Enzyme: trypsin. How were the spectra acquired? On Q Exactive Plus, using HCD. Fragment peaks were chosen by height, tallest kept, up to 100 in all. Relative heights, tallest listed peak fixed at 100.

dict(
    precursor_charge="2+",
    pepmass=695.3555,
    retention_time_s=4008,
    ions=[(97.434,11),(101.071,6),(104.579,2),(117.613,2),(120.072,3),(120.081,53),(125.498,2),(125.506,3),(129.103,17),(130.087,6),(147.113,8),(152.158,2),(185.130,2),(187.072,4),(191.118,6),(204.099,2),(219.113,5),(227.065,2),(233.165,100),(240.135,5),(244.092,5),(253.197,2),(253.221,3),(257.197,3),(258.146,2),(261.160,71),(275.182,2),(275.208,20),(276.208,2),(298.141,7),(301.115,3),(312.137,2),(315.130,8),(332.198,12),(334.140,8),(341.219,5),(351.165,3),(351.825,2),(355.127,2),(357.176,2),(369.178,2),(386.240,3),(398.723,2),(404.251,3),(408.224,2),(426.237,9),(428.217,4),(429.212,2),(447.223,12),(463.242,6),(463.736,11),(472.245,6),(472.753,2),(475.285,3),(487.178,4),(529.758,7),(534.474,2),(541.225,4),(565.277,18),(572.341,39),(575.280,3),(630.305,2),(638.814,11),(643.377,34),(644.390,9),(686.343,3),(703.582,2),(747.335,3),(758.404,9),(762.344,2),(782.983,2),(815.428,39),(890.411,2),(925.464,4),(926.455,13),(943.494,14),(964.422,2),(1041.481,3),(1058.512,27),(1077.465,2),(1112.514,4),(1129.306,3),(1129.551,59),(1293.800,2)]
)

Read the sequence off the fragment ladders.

The neutral mass calculated from the precursor m/z 695.3555 and charge 2+ is 1388.696 Da.

From the C-terminus, the y series, with water plus one proton (19.018) as its origin:
y1 147.113: +128.095 = K
y2 275.208: +128.095 = K
y3 404.251: +129.043 = E
y4 475.285: +71.034 = A
y5 572.341: +97.056 = P
y6 643.377: +71.036 = A
y7 758.404: +115.027 = D
y8 815.428: +57.024 = G
y9 943.494: +128.066 = Q
y10 1058.512: +115.018 = D
y11 1129.551: +71.039 = A
Gap from the last y ion to MH+: 260.15 = a gap that fits F + L/I (order open)

b-ion ladder, read starting at the N-terminus, from a single proton (1.007):
b2 261.160: +260.153 = a gap that fits F + L/I (order open)
b3 332.198: +71.038 = A
b4 447.223: +115.025 = D
b5 575.280: +128.057 = Q
b7 747.335: +172.055 = a gap that fits D + G (order open)

These steps get as far as {260.153}ADQGDAPAEKK, leaving the gaps open.

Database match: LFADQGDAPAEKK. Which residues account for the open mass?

The gap of 260.153 is LF, calculated 260.152.
The whole peptide comes to 1388.694 Da, against 1388.696 measured.

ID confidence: secure, 99%
Matched peaks:
| m/z | ion |
|---|---|
| 147.113 | y1+ |
| 275.208 | y2+ |
| 404.251 | y3+ |
| 475.285 | y4+ |
| 572.341 | y5+ |
| 643.377 | y6+ |
| 758.404 | y7+ |
| 815.428 | y8+ |
| 943.494 | y9+ |
| 472.245 | y9++ |
| 1058.512 | y10+ |
| 529.758 | y10++ |
| 1129.551 | y11+ |
| 565.277 | y11++ |
| 638.814 | y12++ |
| 261.160 | b2+ |
| 332.198 | b3+ |
| 447.223 | b4+ |
| 575.280 | b5+ |
| 747.335 | b7+ |
| 129.103 | y1-H2O+ |
| 130.087 | y1-NH3+ |
| 257.197 | y2-H2O+ |
| 386.240 | y3-H2O+ |
| 925.464 | y9-H2O+ |
| 926.455 | y9-NH3+ |
| 463.242 | y9-H2O++ |
| 463.736 | y9-NH3++ |
| 1041.481 | y10-NH3+ |
| 1112.514 | y11-NH3+ |
| 630.305 | y12-NH3++ |
| 429.212 | b4-H2O+ |
| 233.165 | a2+ |
| 686.343 | prec-H2O++ |
| 187.072 | internal AD |
| 191.118 | internal FA-CO |
| 219.113 | internal FA |
| 240.135 | internal APA |
| 244.092 | internal DQ |
| 258.146 | internal EK |
| 298.141 | internal PAE |
| 301.115 | internal DQG |
| 315.130 | internal ADQ |
| 334.140 | internal FAD |
| 369.178 | internal APAE |
| 426.237 | internal PAEK |
| 101.071 | immonium Q |
| 120.081 | immonium F |